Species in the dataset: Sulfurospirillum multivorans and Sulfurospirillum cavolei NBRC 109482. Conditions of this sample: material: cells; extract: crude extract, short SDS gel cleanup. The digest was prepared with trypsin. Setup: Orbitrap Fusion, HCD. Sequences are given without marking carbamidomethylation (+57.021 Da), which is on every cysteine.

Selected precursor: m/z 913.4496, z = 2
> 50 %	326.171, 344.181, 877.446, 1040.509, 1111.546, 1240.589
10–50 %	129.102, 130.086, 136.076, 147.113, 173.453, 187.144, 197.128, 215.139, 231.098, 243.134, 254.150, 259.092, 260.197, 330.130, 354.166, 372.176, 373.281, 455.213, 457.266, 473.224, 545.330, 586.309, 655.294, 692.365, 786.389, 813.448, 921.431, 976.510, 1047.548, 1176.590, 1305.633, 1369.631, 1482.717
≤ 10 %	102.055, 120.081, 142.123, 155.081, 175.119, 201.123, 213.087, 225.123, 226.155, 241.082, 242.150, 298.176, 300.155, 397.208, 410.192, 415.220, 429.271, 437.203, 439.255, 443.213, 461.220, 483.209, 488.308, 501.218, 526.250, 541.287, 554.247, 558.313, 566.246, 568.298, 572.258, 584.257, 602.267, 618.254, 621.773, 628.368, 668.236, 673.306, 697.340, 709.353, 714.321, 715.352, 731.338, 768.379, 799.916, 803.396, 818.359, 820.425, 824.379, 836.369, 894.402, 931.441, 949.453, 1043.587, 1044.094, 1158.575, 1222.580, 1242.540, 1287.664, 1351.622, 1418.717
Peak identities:
m/z 877.45: y8
m/z 1040.51: y9
m/z 326.17: b3-H2O
m/z 1111.55: y10
m/z 344.18: b3
m/z 1240.59: y11
m/z 197.13: b2-H2O
m/z 215.14: b2
m/z 1369.63: y12
m/z 813.45: y8-CH4SO
m/z 976.51: y9-CH4SO
m/z 147.11: y1
m/z 243.13: internal EL
m/z 1176.59: y11-CH4SO
m/z 1047.55: y10-CH4SO
m/z 136.08: imm(Y)
m/z 372.18: internal ELE
m/z 1305.63: y12-CH4SO
m/z 473.22: internal TELE
m/z 545.33: y5
m/z 457.27: b4
m/z 692.37: y6
m/z 187.14: a2
m/z 231.10: internal TE
m/z 129.10: y1-H2O
m/z 786.39: b7
m/z 354.17: internal ELE-H2O
m/z 586.31: b5
m/z 330.13: internal EEA
m/z 1482.72: y13
m/z 259.09: internal EE
m/z 260.20: y2
m/z 130.09: y1-NH3
m/z 373.28: y3
m/z 568.30: b5-H2O
m/z 820.43: y7
m/z 429.27: a4
m/z 803.40: y7-NH3
m/z 715.35: b6
m/z 1222.58: y11-H2O
m/z 225.12: internal EL-H2O
m/z 443.21: internal LEEA
m/z 768.38: b7-H2O
m/z 439.26: b4-H2O
m/z 628.37: y6-CH4SO
m/z 697.34: b6-H2O
m/z 213.09: internal TE-H2O
m/z 1418.72: y13-CH4SO
m/z 1351.62: y12-H2O
m/z 558.31: a5
m/z 102.06: imm(E)
m/z 949.45: b8
m/z 931.44: b8-H2O
m/z 488.31: y4
m/z 241.08: internal EE-H2O
m/z 501.22: internal ELEE
Ranked matches:
  LTELEEAYGQM[+15.9949]GDLIK: high
PTMs: oxidation on M11 | Elemental formula: C79H128N18O29S | Monoisotopic mass: 1824.8815 Da | Share of listed intensity explained: 81% | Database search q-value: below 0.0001 | From protein: Uncharacterized protein (SMUL_1877, A0AA86AP04)